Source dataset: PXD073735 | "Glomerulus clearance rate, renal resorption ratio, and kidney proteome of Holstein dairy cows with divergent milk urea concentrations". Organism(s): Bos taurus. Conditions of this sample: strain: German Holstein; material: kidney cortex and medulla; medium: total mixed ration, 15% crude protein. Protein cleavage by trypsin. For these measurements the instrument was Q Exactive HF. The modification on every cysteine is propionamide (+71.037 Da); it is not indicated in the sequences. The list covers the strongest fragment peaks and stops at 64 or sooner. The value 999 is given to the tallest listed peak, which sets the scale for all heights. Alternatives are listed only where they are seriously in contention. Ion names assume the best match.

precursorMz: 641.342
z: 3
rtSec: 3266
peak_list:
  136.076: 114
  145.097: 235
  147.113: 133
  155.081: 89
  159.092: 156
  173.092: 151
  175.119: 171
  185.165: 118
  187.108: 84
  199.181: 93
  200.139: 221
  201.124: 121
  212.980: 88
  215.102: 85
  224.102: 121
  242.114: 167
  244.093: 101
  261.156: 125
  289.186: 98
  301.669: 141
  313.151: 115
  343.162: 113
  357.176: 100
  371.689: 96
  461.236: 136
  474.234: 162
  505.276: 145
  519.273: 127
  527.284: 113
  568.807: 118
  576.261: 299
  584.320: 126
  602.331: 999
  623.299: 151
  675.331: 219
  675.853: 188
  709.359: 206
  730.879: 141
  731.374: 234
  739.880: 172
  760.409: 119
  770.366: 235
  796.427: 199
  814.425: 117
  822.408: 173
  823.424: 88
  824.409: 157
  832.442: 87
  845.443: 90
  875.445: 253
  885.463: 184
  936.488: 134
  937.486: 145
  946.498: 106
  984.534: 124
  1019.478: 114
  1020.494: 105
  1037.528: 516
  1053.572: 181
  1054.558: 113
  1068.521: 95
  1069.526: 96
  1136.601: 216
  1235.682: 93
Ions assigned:
- 175.119: y1 +R
- 709.359: y5
- 936.488: y7 +NI
- 1037.528: y8 +T
- 519.273: y8++
- 1136.601: y9 +V
- 568.807: y9++
- 1235.682: y10 +V
- 675.853: y11++ +D
- 739.880: y12++ +Q
- 796.427: y13++ +L
- 875.445: y15++ +SA
- 173.092: b2 +AT
- 885.463: b9
- 1020.494: y8-NH3
- 730.879: y12-H2O++
- 731.374: y12-NH3++
- 823.424: y14-NH3++
- 155.081: b2-H2O
- 242.114: b3-H2O
- 313.151: b4-H2O
- 145.097: a2
- 343.162: internal QDV
- 357.176: internal LQD
- 136.076: imm(Y)
- 937.486: y7 M+1
Possible identities:
* ATSALQDVVTNINEYKR (90%)
Modified residues: none; Calculated monoisotopic mass: 1920.9905 Da; Intensity explained: 42%; Cleavages seen: 10 of 16; From protein: Rho guanine nucleotide exchange factor 37 (ARHGEF37, F1MJ96); Protein's organism: Bos taurus; Observed mass: 1921.004 Da; Stretches of unproven order: A1-T2, S3-A4, N11-I12, N13-K16
Likely co-fragmented peptide: M[Oxidation]PHQLFIGGTFVDAEGGK [z=3] - y1 147.113, y3 261.156, y5 461.236, y6 576.261, b5 623.299, y7 675.331, b6 770.366